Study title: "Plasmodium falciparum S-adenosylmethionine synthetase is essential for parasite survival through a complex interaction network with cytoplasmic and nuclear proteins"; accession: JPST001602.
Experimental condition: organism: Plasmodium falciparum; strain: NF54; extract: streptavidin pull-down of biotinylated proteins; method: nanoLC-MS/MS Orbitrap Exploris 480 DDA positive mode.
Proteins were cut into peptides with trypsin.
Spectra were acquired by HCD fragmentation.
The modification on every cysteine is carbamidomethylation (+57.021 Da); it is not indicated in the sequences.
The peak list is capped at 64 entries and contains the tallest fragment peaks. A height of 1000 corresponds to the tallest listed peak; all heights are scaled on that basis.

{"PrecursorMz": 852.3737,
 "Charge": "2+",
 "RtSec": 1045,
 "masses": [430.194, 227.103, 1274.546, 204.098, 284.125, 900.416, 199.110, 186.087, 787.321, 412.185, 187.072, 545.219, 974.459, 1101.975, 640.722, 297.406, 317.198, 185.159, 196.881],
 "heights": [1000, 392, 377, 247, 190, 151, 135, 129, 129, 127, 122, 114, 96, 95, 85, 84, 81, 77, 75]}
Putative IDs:
- NADNKEDLTSADPEGQ 90%
Mods: none
Elemental formula: C67H106N20O32
Mass error: +2.7 ppm
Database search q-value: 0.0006
Precursor neutral mass: 1702.733 Da
Cleavage: one end was not made by the enzyme
What each peak is: 430.194 y4, 227.103 int(PE), 1274.546 b12, 204.098 y2, 284.125 int(ADP), 900.416 b8, 199.110 int(PE-CO), 186.087 b2, 787.321 b7, 412.185 y4-H2O, 187.072 y2-NH3, 545.219 y5